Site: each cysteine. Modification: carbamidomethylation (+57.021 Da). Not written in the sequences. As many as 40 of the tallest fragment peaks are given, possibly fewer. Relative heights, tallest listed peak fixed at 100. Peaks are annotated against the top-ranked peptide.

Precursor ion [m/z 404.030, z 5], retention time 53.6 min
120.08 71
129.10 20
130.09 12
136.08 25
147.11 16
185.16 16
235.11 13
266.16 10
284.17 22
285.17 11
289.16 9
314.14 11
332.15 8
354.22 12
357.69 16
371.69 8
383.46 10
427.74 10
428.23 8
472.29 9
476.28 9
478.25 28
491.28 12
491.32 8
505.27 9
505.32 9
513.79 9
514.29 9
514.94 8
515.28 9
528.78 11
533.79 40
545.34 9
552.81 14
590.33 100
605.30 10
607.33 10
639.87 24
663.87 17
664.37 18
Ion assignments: 120.08 [immonium F] | 129.10 [y1-H2O] | 130.09 [y1-NH3] | 147.11 [y1] | 185.16 [a2] | 266.16 [y2-H2O] | 284.17 [y2] | 332.15 [internal-GHH] | 478.25 [y4] | 505.32 [b9^2+] | 639.87 [b12^2+]
Putative IDs:
#1 VIINRRVTGPGDFLGHHK (90%)
Calculated mass: 2015.1177 Da
Explained intensity: 35%
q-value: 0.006
Protein match: FACT complex subunit SSRP1 (LOC113501845, A0A7E5WEV0)
Residues: 320-337
Neutral mass: 2015.114 Da
Order taken from the database: V1-G9, P10-D12, F13-L14, G15-H16

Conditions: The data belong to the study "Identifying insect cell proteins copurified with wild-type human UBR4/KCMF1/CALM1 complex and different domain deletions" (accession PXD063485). The analysed material came from Trichoplusia ni. Proteolysis was carried out with trypsin. Run on Orbitrap Exploris 480, fragmented with HCD.